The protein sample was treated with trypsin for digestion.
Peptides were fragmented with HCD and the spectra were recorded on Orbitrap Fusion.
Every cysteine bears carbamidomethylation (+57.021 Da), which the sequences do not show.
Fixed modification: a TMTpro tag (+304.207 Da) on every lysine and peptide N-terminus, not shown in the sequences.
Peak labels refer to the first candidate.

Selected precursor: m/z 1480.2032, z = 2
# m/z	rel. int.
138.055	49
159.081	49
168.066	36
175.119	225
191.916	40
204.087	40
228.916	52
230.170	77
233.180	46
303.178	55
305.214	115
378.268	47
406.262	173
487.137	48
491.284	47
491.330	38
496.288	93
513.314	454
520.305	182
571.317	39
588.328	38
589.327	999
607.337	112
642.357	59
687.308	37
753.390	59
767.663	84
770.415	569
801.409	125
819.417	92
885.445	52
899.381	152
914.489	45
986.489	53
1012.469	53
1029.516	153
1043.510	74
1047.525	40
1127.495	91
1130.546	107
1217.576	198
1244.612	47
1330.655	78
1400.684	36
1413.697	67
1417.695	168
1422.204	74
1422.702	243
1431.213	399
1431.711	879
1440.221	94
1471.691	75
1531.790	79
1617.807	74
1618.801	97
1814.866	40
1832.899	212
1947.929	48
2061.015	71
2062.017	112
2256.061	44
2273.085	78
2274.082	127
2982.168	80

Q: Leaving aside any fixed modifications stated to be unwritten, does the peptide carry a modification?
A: Yes. Modification list: phosphorylation on S3.

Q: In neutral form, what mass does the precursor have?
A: Subtract 1.00728 from the m/z and multiply the result by 2: 2958.392 Da.

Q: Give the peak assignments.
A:
  175.119 y1
  303.178 y2
  305.214 whole tag
  378.268 a1
  406.262 b1
  496.288 y4-NH3
  513.314 y4
  520.305 b2
  589.327 b3-H3PO4
  642.357 y5
  687.308 b3
  753.390 y6-NH3
  770.415 y6
  801.409 b5-H3PO4
  885.445 y7
  899.381 b5
  914.489 b6-H3PO4
  986.489 y8
  1012.469 b6
  1029.516 b7-H3PO4
  1043.510 y9
  1127.495 b7
  1130.546 y10
  1217.576 y11
  1244.612 b9-H3PO4
  1330.655 y12
  1417.695 y13
  1431.213 p-H3PO4++
  1431.711 p-H3PO4++ 13C
  1471.691 p-NH3++
  1617.807 y15
  1618.801 y15 13C
  1832.899 y17
  1947.929 y18
  2061.015 y19
  2062.017 y19 13C
  2256.061 y21-NH3
  2273.085 y21
  2274.082 y21 13C

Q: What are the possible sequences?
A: TNS[Phospho]PDLDSQSLSLSSGTDQEPLQR
Certainty: 99%
Other possibilities: none